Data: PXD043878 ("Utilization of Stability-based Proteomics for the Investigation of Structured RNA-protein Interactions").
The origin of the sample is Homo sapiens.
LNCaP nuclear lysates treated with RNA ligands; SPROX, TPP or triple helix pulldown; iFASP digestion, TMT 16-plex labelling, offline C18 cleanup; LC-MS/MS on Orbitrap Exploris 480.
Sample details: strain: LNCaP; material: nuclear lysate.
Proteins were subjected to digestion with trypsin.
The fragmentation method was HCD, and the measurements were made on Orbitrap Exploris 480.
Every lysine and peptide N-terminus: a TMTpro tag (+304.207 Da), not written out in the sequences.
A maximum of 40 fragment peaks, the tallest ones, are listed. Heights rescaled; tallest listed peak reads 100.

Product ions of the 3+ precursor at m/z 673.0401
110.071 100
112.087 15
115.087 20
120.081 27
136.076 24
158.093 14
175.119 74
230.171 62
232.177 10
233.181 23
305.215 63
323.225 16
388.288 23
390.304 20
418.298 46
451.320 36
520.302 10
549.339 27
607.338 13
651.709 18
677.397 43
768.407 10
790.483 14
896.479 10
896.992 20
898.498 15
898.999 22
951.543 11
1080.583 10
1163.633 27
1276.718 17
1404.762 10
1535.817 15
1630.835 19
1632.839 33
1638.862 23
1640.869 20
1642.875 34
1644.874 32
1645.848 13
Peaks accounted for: y1 at 175.119, cleaved tag at 305.215, b1 at 418.298, b3 at 677.397, b2 at 549.339, y7-CH4SO at 1163.633, a1 at 390.304, precursor-CH4SO 3+ at 651.709, y8-CH4SO at 1276.718, immonium R-NH3 at 112.087, y10-CH4SO at 1535.817, y1-NH3 at 158.093, b4 at 790.483
Match: LMQLM(+15.99)ESEQKR
How sure: 99%
Also possible: nothing close
Mods: oxidation on M5; Formula: C73[13C]14H151N19[15N]4O26S2; Mass error: -0.4 ppm; Explained intensity: 38%; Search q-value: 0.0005; Order not fixed by the main ion series: M5-K10